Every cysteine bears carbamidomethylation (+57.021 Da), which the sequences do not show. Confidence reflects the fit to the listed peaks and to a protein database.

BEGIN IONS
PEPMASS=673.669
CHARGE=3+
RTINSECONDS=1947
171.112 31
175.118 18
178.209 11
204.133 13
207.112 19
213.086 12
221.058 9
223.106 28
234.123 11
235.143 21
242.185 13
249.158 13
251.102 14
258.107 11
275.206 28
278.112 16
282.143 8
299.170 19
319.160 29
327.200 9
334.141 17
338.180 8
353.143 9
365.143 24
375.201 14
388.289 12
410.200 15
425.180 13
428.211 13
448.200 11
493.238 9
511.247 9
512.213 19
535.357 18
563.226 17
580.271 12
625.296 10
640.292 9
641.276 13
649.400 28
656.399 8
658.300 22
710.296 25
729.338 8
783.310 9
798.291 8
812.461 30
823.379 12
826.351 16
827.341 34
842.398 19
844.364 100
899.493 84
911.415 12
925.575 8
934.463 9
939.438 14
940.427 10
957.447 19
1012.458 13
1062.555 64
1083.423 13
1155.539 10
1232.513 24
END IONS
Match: [Acetyl]-KQETEADLYSYNFLKK
Confidence: fairly high
Modifications: acetylation on the N-terminus
Chemical formula: C92H139N21O30
Monoisotopic mass: 2017.9997 Da
Backbone bonds with an ion: 13 of 15
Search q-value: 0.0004
Source protein: Peptidase subfamily M48-like protein (Fjoh_0225, A5FNF7)
Position in protein: 189-204
Observed mass: 2017.985 Da
Annotation:
- 171.112: b1
- 223.106: int. YS-CO
- 242.185: int. LK
- 251.102: int. YS
- 258.107: int. QE
- 275.206: y2
- 278.112: int. YN
- 282.143: b2-NH3
- 299.170: b2
- 365.143: int. SYN
- 375.201: int. NFL
- 388.289: y3
- 410.200: b3-H2O
- 425.180: int. YNF
- 428.211: b3
- 511.247: b4-H2O
- 512.213: int. SYNF
- 535.357: y4
- 640.292: b5-H2O
- 641.276: b5-NH3
- 649.400: y5
- 658.300: b5
- 729.338: b6
- 812.461: y6
- 826.351: b7-H2O
- 827.341: b7-NH3
- 844.364: b7
- 899.493: y7
- 939.438: b8-H2O
- 940.427: b8-NH3
- 957.447: b8
- 1062.555: y8

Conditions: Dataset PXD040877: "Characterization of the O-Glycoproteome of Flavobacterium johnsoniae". This one is from Flavobacterium johnsoniae UW101. Experimental condition: strain: UW101; material: soluble fraction; extract: SDS-PAGE gel bands, trypsin digest. The digestion used trypsin. Measured on Orbitrap Fusion Lumos.